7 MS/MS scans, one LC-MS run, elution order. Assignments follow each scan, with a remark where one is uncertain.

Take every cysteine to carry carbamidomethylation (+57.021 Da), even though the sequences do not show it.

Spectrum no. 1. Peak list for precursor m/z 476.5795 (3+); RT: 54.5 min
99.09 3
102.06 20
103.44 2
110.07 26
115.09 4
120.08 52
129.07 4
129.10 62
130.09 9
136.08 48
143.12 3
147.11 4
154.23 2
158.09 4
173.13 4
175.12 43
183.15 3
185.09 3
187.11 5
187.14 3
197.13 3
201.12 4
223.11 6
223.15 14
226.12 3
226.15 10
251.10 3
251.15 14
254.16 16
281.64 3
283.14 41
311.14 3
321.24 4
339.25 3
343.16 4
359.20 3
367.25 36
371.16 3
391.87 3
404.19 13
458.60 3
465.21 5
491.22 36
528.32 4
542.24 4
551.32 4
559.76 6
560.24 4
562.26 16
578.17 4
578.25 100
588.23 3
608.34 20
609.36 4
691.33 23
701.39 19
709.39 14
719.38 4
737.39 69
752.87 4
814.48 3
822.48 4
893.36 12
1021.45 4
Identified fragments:
- immonium E, 102.06
- y1-NH3, 158.09
- internal LS-CO, 173.13
- y1, 175.12
- internal PS, 185.09
- internal PV, 197.13
- internal LS, 201.12
- b2-NH3, 251.15
- a3, 339.25
- b3, 367.25
- internal PSGE, 371.16
- y3, 404.19
- y4, 491.22
- b5, 551.32
- y5-H2O, 560.24
- y5, 578.25
- b6, 608.34
- y6, 691.33
- a7, 709.39
- b7-H2O, 719.38
- b7, 737.39
Candidate: R(+14.02)PVPSGELSSNDR (80%); or something else (20%)
Observed mass: 1426.717 Da

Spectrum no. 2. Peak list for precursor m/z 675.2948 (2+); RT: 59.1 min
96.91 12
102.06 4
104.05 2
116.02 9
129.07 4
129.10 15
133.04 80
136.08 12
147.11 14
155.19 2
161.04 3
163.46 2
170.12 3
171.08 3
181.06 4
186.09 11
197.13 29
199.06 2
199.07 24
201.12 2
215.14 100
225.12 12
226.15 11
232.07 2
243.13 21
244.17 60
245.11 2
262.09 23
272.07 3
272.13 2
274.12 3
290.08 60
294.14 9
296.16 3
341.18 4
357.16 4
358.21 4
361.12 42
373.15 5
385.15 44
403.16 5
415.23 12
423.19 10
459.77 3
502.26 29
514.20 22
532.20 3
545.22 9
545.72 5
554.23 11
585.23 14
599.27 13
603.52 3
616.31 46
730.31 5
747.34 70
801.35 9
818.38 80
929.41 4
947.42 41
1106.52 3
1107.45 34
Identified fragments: none made
Candidate: unidentified
Observed mass: 1348.575 Da

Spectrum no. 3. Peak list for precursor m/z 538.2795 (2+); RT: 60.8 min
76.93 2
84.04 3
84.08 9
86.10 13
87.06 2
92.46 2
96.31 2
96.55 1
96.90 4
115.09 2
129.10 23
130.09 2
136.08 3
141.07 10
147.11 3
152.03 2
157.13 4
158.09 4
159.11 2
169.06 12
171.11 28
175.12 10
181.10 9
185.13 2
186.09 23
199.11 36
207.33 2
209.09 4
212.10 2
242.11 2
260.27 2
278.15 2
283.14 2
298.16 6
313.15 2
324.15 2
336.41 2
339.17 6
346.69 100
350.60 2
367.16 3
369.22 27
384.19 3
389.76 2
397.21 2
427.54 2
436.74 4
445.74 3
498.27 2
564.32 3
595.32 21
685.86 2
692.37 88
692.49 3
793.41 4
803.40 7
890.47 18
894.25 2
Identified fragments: none made
Candidate: not identified
Observed mass: 1074.544 Da

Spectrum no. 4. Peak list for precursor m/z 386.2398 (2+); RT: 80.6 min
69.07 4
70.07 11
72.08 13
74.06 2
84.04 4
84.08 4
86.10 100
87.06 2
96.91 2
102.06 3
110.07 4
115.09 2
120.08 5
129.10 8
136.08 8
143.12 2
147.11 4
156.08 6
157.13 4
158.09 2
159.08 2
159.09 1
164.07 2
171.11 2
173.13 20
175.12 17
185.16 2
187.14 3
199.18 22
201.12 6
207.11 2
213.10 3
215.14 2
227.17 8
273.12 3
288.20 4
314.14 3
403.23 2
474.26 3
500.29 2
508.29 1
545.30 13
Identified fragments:
- immonium L/I, 86.10
- y1-NH3, 158.09
- y1, 175.12
- a2, 199.18
- b2, 227.17
- y2, 288.20
- y4, 474.26
- y5, 545.30
Candidate: ILADALR (30%); or LLAAIDR (5%); or LIAAIDR (5%); or LLAALDR (5%); or something else (55%)
Observed mass: 770.465 Da

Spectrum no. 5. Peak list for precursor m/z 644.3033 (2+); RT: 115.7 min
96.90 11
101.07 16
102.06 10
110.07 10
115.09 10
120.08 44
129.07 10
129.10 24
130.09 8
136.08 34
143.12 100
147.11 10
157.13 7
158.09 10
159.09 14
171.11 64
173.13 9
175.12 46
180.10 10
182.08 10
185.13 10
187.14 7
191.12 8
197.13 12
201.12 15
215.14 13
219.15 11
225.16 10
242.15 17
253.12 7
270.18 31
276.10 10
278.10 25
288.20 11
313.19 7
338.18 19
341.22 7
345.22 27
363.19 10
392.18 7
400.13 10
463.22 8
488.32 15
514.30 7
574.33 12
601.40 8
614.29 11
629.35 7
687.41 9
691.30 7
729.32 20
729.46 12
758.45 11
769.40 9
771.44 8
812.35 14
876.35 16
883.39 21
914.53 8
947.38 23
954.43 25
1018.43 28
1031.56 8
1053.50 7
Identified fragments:
- immonium E, 102.06
- immonium F, 120.08
- immonium Y, 136.08
- a2, 143.12
- y1-NH3, 158.09
- b2, 171.11
- y1, 175.12
- internal VAA, 242.15
- b3, 270.18
- y2, 338.18
- b4, 341.22
- y4, 614.29
- y5, 729.32
- y6, 876.35
- y7-CH4SO, 883.39
- y7, 947.38
- y8-CH4SO, 954.43
- y8, 1018.43
- y9-CH4SO, 1053.50
Candidate: GIVAAM(+15.99)DFEYR (99%)
Modified residues: oxidation on M6; Observed mass: 1286.592 Da; Cleavage: one end was not made by the enzyme

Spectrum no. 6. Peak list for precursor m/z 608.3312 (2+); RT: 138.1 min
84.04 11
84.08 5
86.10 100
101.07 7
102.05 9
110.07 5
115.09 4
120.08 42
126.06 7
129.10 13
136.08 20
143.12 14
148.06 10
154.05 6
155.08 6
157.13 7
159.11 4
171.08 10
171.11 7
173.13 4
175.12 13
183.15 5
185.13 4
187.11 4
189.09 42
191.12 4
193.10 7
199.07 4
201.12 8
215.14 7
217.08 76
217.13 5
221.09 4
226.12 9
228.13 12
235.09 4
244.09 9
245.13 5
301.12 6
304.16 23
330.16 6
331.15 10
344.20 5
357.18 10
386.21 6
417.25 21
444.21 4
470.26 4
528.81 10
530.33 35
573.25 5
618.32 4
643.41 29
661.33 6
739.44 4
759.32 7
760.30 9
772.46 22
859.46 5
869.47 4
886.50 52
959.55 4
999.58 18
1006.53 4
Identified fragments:
- immonium E-H2O, 84.04
- immonium L/I, 86.10
- immonium E, 102.05
- y1, 148.06
- a2, 189.09
- b2-H2O, 199.07
- b2, 217.08
- internal IN, 228.13
- internal NE, 244.09
- y2, 304.16
- b3, 330.16
- internal EIN, 357.18
- y3, 417.25
- b4, 444.21
- internal INEI, 470.26
- y4, 530.33
- b5, 573.25
- y5, 643.41
- y6, 772.46
- y7-NH3, 869.47
- y7, 886.50
- y8, 999.58
Candidate: SEINEILLRE (99%)
Modified residues: none; Source protein: Paraslipin (NIES30_17270, A0A1U7J2Y4); Residues: 136-145; Observed mass: 1214.648 Da; Cleavage: one end was not made by the enzyme

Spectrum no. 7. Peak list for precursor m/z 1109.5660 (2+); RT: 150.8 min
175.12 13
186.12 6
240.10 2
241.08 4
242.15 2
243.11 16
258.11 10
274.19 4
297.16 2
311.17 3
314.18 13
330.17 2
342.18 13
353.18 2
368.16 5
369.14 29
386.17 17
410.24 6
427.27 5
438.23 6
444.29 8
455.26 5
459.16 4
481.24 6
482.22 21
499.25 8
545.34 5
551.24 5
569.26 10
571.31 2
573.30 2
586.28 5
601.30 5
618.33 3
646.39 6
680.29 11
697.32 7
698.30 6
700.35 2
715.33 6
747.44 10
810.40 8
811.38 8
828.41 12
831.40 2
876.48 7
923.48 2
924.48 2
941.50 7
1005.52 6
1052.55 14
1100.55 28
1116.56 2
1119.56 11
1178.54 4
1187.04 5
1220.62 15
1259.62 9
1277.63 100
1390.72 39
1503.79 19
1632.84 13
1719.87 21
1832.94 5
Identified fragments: none made
Candidate: no confident match
Observed mass: 2217.117 Da

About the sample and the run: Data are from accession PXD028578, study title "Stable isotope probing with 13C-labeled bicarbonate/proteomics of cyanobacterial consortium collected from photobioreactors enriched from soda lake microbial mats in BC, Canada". Derived from Phormidium sp. OSCR. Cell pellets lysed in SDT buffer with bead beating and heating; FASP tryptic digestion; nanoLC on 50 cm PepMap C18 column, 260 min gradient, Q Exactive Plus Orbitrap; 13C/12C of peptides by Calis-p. Conditions of this sample: material: cell pellet; treatment: 13C-bicarbonate (2% 13C); setting: stirred photobioreactor, 16:8 h light:dark. enzyme=trypsin. MS/MS fragmentation: HCD.